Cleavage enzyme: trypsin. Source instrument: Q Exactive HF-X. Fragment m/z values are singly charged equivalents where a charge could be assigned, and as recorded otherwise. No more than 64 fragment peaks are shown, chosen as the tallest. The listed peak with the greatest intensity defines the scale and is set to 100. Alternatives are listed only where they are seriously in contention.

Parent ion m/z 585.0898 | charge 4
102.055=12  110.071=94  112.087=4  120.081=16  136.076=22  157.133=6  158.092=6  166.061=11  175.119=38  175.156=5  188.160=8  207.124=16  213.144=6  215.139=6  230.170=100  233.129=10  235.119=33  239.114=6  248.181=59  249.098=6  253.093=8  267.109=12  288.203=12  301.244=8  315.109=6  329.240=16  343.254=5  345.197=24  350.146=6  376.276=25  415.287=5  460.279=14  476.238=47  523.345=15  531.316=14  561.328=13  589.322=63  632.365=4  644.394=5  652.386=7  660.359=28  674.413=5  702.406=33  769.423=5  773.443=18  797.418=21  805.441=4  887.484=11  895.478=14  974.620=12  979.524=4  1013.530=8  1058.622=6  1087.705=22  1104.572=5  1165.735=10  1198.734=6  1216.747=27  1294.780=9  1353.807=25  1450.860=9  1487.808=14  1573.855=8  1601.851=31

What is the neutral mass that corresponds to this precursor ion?
2336.330 Da, the result of (m/z minus 1.00728) times 4.

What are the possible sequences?
1. [TMT6plex]-DMLLANPHELSLLK[TMT6plex]ER, secure, 99%

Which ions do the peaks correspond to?
102.055: E immonium, 110.071: H immonium, 112.087: R-NH3 immonium, 158.092: y1-NH3, 175.119: y1, 207.124: int(PH-CO), 230.170: tag ion, 235.119: int(PH), 239.114: int(HE-CO), 249.098: int(HE-H2O), 267.109: int(HE), 345.197: b1, 476.238: b2, 561.328: a3, 589.322: b3, 644.394: y3-NH3, 674.413: a4, 702.406: b4, 773.443: b5, 887.484: b6, 974.620: y6, 1087.705: y7, 1104.572: b8-NH3, 1198.734: y8-H2O, 1216.747: y8, 1353.807: y9, 1450.860: y10

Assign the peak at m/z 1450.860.
The ion y10 accounts for m/z 1450.860: the last 10 residues (PHELSLLKER), charge 1+.